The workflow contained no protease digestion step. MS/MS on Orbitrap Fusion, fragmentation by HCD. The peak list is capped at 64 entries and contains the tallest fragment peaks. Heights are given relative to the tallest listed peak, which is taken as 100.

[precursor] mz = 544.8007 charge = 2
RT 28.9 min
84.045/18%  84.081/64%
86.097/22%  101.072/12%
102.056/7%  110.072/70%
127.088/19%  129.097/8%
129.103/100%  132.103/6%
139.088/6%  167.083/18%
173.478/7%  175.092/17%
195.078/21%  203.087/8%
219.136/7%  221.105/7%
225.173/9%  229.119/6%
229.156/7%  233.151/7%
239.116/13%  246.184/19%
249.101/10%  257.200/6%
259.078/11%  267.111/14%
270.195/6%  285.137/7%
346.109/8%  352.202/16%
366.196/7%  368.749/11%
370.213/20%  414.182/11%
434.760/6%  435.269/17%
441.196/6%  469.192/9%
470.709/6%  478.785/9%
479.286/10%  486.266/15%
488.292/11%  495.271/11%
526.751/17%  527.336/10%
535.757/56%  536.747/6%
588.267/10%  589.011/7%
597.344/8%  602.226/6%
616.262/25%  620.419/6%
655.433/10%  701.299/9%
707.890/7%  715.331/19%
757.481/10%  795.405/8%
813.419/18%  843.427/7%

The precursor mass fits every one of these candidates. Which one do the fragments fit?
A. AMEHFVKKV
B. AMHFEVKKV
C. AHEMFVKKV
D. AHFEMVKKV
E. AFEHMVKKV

Option A.

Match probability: 99%
Annotation:
mz,ion
84.05,immonium E-H2O
84.08,immonium K-NH3
102.06,immonium E
110.07,immonium H
175.09,a2
203.09,b2
229.16,y2-NH3
246.18,y2
414.18,int EHF
434.76,y7-H2O++
441.20,a4
469.19,b4
486.27,b8++
588.27,a5
616.26,b5
620.42,y5
715.33,b6
757.48,y6
843.43,b7